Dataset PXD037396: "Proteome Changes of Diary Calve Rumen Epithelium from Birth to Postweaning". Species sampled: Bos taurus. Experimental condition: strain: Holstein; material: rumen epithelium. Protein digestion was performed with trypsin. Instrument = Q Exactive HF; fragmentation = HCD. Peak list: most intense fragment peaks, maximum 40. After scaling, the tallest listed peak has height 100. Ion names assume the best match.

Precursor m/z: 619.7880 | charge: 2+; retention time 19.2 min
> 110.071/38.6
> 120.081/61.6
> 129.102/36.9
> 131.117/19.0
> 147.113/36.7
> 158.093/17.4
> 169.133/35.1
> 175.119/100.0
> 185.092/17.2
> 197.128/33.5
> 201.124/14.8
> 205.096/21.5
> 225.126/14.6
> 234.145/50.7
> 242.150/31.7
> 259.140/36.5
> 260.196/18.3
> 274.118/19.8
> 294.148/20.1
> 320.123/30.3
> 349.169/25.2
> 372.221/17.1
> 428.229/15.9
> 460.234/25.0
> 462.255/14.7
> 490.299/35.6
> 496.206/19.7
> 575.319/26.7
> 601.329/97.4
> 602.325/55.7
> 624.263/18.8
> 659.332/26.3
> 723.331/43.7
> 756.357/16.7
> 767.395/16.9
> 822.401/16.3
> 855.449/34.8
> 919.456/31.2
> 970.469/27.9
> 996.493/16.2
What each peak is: {"147.113": "y1", "294.148": "y2", "496.206": "y4", "624.263": "y5", "723.331": "y6", "822.401": "y7", "919.456": "y8", "460.234": "y8++", "205.096": "b2", "320.123": "b3", "129.102": "y1-H2O", "659.332": "y6-CH4SO", "855.449": "y8-CH4SO", "428.229": "y8-CH4SO++", "120.081": "F immonium"}
Sequence: FGDPVVQSDM(+15.99)K - very high, 99%
PTMs: oxidation on M10 | Molecular formula: C53H83N13O19S | Theoretical neutral mass: 1237.5649 Da | Error: -2.8 ppm | Bond coverage: 8 of 10 | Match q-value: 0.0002 | Neutral mass: 1237.561 Da